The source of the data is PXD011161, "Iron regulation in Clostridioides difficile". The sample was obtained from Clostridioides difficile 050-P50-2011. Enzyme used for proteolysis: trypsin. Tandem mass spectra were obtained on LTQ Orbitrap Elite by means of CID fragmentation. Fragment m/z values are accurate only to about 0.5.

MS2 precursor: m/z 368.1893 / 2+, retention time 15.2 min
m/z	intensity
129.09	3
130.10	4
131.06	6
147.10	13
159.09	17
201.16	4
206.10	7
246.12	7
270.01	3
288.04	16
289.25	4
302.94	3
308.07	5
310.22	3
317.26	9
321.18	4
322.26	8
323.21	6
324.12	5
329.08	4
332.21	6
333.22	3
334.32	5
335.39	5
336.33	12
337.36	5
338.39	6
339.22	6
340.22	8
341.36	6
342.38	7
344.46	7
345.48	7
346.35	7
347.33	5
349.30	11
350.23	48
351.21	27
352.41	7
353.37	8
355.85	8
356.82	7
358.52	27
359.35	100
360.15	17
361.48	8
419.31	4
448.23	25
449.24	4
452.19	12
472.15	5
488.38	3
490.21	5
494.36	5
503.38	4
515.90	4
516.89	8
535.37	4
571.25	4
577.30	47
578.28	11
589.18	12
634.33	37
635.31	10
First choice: TGEMAVK, 0.99
Modifications: none
Elemental formula: C30H54N8O11S
Error: +1.0 ppm
Explained intensity: 48%
Cleavages seen: 6 of 6
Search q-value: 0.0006
Measured neutral mass: 734.364 Da
Order not fixed by the main ion series: none
What each peak is:
129.09 y1-H2O
130.10 y1-NH3
131.06 a2
147.10 y1
159.09 b2
246.12 y2
270.01 b3-H2O
288.04 b3
317.26 y3
359.35 prec-H2O 2+
448.23 y4
449.24 y4 isotope
472.15 b5-H2O
490.21 b5
571.25 b6-H2O
577.30 y5
578.28 y5 isotope
589.18 b6
634.33 y6
635.31 y6 isotope